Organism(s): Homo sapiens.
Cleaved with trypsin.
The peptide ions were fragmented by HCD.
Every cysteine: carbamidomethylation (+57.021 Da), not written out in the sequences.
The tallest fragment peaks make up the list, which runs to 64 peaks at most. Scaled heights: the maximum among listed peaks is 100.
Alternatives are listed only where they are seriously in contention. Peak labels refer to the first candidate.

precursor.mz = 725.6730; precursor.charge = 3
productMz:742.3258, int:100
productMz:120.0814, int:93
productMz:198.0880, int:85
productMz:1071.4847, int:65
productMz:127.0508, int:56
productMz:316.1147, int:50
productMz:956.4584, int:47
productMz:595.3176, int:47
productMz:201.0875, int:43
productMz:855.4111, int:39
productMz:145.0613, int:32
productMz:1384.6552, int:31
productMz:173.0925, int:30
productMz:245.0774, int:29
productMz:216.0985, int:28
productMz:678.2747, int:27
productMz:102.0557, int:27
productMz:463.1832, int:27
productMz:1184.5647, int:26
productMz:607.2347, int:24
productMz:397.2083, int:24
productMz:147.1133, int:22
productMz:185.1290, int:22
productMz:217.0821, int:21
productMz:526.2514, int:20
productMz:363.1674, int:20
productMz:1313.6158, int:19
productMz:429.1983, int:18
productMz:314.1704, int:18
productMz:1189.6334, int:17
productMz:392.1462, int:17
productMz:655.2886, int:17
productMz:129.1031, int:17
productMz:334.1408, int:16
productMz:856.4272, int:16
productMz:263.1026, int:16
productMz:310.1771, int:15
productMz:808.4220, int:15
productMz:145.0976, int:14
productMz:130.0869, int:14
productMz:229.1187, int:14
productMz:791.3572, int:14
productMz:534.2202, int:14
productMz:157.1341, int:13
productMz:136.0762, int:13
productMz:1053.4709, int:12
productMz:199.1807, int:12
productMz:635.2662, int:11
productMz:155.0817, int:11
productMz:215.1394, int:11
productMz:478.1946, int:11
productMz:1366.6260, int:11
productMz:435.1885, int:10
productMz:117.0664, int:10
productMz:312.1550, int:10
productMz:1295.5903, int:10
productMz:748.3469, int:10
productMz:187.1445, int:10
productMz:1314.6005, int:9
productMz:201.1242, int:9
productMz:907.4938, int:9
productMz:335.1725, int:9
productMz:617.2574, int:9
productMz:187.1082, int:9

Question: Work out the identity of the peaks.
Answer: y1 +K = 147.1133, y2 +Y = 310.1771, y3 +S = 397.2083, y4 +E = 526.2514, y5 +E = 655.2886, y6 +S = 742.3258, y7 +L = 855.4111, y8 +T = 956.4584, y9 +D = 1071.4847, y10 +L = 1184.5647, y11 +E = 1313.6158, y12 +A = 1384.6552, b1 +[+43.0058]-T = 145.0613, b2 +A = 216.0985, b3 +F = 363.1674, b4 +D = 478.1946, b5 +E = 607.2347, b6 +A = 678.2747, b7 +I = 791.3572, y1-H2O = 129.1031, y1-NH3 = 130.0869, y9-H2O = 1053.4709, b2-H2O = 198.0880, a1 = 117.0664, a3 = 335.1725, int AI-CO = 157.1341, int EA-CO = 173.0925, int AI = 185.1290, int TL-CO = 187.1445, int EA = 201.0875, int LS = 201.1242, int TL = 215.1394, int DT = 217.0821, int LD = 229.1187, int DE = 245.0774, int FD = 263.1026, int EAI = 314.1704, int DEA = 316.1147, int AFD = 334.1408, int FDE = 392.1462, int DEAI = 429.1983, int AFDE = 463.1832, Imm-E = 102.0557, Imm-F = 120.0814, Imm-Y = 136.0762

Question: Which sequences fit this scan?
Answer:
#1 [+43.0058]-TAFDEAIAELDTLSEESYK 0.99

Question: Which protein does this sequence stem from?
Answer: 14-3-3 protein zeta/delta (YWHAZ, P63104), residues 194 to 212.

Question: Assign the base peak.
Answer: m/z 742.3258 is identified as y6, representing the last 6 residues (SEESYK), charge 1+.